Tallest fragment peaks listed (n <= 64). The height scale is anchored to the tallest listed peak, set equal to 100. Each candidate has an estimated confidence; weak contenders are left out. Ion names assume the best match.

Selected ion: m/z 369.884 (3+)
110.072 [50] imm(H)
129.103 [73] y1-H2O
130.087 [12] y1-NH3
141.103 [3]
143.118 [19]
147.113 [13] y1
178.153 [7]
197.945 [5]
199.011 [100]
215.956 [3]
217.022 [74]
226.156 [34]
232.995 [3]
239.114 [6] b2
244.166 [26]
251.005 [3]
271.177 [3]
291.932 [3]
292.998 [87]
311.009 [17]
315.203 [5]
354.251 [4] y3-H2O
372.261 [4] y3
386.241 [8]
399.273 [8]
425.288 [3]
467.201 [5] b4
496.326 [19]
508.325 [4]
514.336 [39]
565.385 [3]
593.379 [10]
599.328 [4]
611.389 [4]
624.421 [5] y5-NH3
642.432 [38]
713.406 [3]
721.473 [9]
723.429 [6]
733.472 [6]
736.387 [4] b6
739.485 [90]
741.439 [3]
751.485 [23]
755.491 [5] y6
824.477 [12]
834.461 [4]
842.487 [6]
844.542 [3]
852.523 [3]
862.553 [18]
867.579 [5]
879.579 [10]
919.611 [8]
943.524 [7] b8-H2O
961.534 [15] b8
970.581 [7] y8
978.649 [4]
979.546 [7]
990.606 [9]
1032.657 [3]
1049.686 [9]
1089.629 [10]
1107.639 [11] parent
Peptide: HTNNLRPKK, 0.90
Matched intensity: 22% | Bonds covered: 6 of 8 | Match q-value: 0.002 | Protein: Ubiquitin-ribosomal protein eL40 fusion protein (UBA52, P62987) | Species: Homo sapiens | Observed mass: 1106.630 Da | Order not shown by the fragments: L5-R6, P7-K8

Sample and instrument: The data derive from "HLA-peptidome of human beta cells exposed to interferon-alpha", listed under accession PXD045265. The sample is from Homo sapiens. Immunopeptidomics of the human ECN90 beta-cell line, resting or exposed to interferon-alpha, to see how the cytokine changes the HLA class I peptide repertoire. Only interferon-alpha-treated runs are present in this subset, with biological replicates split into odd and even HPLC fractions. Sample details: strain: ECN90 beta-cell line; material: pancreatic beta cells; treatment: interferon-alpha; fraction: even HPLC fractions pool. No digest: the peptides were measured without adding a protease. Which instrument? Q Exactive HF.